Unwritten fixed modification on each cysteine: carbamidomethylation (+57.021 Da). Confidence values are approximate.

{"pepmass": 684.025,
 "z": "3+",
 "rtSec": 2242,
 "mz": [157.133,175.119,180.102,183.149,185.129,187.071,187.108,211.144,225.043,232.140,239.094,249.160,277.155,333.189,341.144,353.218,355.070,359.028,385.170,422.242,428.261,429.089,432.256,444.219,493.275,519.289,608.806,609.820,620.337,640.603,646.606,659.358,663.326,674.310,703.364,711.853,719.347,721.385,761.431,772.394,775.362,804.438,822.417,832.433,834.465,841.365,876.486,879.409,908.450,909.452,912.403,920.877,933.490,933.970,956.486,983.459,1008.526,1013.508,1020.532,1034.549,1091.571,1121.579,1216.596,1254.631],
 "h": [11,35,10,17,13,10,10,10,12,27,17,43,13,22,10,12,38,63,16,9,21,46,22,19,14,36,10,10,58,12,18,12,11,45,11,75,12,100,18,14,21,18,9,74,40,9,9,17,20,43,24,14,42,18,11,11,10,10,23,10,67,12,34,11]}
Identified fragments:
175.119	y1 +R
432.256	y4 +GVT
519.289	y5 +S
620.337	y6 +T
721.385	y7 +T
834.465	y8 +L
1020.532	y10 +GE
1121.579	y11 +T
609.820	y12²⁺ +P
185.129	b2 +IA
832.433	b8
1216.596	b12
608.806	b12²⁺
1013.508	b10-NH3
157.133	a2
804.438	a8
385.170	int. PTGE
Best match: IATGRDFAPTGELTTSGVTR (0.99)
PTMs: none
Molecular formula: C87H144N26O31
Share of listed intensity explained: 34%
Bond coverage: 10 of 19
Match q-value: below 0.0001
Taxon: Frankia alni
Measured neutral mass: 2049.053 Da
Residues the ladder does not order: I1-A2, T3-A8, G11-E12, G17-T19
Further peaks fit a co-eluting peptide: LPCGDFSQYAHTPEDGTR, 3+, precursor 684.30. Ions: b2 211.144, y3 333.189, y6 674.310, y7 775.362, y9 983.459

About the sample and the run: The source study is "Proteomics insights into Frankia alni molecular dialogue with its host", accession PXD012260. The material is from Frankia alni ACN14a. Conditions of this sample: strain: ACN14a. Proteolysis: trypsin. The mass spectrometer was Q Exactive.